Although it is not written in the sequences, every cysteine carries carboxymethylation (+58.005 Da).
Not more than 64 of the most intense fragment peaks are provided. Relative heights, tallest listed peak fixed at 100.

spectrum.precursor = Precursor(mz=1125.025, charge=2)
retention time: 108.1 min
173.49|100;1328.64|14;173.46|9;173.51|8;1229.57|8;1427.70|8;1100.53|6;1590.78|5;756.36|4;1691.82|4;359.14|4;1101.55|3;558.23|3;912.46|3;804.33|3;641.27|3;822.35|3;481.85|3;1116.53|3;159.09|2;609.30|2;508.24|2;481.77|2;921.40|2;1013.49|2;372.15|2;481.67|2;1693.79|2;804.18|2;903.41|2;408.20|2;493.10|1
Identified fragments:
immonium W 159.09
b3 359.14
y4 508.24
b6 558.23
y5 609.30
b7-H2O 641.27
y6 756.36
b8-H2O 804.33
b8 822.35
b9-H2O 903.41
y8 912.46
b9 921.40
y9 1013.49
y10 1100.53
p-NH3(2+) 1116.53
y11 1229.57
y12 1328.64
y13 1427.70
y14 1590.78
y15 1691.82
Top hit: WGDAGATYVVESTGVFTTMEK
Estimated confidence: 0.99
Modified residues: none
Elemental formula: C100H149N23O34S
Matched intensity: 38%
Residues whose order the peaks leave open: W1-D3, A4-A6, G14-V15, T18-K21

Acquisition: organism=Sus scrofa. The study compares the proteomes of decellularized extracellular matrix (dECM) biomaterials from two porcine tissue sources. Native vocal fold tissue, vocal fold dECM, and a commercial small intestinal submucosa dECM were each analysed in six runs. For digestion, trypsin was used. Mass spectrometer used: Orbitrap Fusion.